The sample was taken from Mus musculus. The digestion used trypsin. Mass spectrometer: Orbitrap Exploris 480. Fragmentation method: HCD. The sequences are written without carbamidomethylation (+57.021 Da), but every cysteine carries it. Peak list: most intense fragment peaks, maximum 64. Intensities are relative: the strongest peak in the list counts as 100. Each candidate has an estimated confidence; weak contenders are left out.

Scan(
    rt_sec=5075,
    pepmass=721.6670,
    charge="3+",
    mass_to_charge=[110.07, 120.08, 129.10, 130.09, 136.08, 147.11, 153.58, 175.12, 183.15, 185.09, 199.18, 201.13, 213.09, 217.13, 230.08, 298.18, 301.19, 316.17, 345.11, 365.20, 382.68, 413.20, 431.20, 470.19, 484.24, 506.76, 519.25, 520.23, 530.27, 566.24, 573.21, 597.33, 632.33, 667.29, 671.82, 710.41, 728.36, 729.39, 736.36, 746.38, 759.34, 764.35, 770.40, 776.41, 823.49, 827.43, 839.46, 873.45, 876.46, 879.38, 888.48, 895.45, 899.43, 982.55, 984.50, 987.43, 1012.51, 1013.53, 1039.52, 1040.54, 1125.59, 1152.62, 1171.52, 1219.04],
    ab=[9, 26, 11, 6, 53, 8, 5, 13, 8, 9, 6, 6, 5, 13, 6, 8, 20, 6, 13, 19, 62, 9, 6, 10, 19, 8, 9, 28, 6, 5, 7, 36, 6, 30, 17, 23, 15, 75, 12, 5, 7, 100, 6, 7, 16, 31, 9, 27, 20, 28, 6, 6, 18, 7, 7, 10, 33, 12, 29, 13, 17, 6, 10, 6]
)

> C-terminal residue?
R, arginine.

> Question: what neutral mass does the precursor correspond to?
Taking the proton mass 1.00728 off the m/z and then multiplying by 3 gives 2161.979 Da.

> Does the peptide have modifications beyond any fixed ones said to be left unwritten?
No modifications to list.

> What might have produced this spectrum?
DPLSPFAVGGDDLDPFGCQR - 99%

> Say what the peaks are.
120.08: imm. F, 175.12: y1, 185.09: a2, 213.09: b2, 230.08: int GGD, 298.18: a3, 316.17: int PFA, 345.11: int GGDD, 382.68: y6^2, 413.20: b4, 520.23: y4, 667.29: y5, 728.36: b7, 764.35: y6, 827.43: b8, 879.38: y7, 1171.52: b12